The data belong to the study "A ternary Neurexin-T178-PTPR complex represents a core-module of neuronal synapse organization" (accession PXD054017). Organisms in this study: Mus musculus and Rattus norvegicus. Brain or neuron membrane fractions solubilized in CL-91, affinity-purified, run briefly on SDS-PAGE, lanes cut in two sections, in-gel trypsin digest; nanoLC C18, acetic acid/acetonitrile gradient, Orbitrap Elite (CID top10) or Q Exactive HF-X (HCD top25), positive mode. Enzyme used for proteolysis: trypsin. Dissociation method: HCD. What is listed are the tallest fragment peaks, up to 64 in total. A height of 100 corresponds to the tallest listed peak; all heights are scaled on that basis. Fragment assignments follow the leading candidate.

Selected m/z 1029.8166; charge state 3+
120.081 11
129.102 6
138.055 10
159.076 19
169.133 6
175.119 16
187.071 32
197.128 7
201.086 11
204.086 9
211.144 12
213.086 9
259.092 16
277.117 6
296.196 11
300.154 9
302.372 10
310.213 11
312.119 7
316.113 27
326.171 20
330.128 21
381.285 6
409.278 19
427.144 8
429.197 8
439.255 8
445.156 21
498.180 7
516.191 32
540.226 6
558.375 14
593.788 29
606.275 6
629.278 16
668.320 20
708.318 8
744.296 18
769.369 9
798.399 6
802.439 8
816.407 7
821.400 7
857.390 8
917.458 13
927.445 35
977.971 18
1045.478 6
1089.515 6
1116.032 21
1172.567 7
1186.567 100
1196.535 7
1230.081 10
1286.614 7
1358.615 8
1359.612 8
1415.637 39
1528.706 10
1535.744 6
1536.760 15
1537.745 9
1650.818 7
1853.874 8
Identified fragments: y1 +R at 175.119 | y5 at 558.375 | y7 +ED at 802.439 | y8 +D at 917.458 | y10 +GD at 1089.515 | y11 +P at 1186.567 | y11 2+ at 593.788 | y13 +GD at 1358.615 | y14 +G at 1415.637 | y14 2+ at 708.318 | y15 +I at 1528.706 | y16 2+ +L at 821.400 | y18 +PD at 1853.874 | y18 2+ at 927.445 | y19 2+ +T at 977.971 | y21 2+ +FE at 1116.032 | y22 2+ +I at 1172.567 | y23 2+ +D at 1230.081 | y24 2+ +L at 1286.614 | b2 +DA at 187.071 | b3 +E at 316.113 | b4 +E at 445.156 | b5 +A at 516.191 | b6 +L at 629.278 | b7 +D at 744.296 | b8 +I at 857.390 | b4-H2O at 427.144 | b5-H2O at 498.180 | a2 at 159.076 | int. AE at 201.086 | int. PD at 213.086 | int. EE at 259.092 | int. FE at 277.117 | int. ALD at 300.154 | int. AEE-H2O at 312.119 | int. PDL at 326.171 | int. AEE at 330.128 | int. EALD at 429.197 | int. PDLI at 439.255 | immonium F at 120.081 | y13 M+1 at 1359.612
Candidate peptides:
- DAEEALDIFETPDLIGGDPGDDEDLAAKR (0.99)
Molecular formula: C131H203N33O53; Precursor error: +2.5 ppm; Explained intensity: 76%; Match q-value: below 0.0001; Source protein: Voltage-gated potassium channel KCNC2 (Kcnc2, Q14B80); Location: 165-193; Order not fixed by the main ion series: D1-A2, F9-E10, P12-D13, G17-D18, G20-D21, E23-D24, L25-K28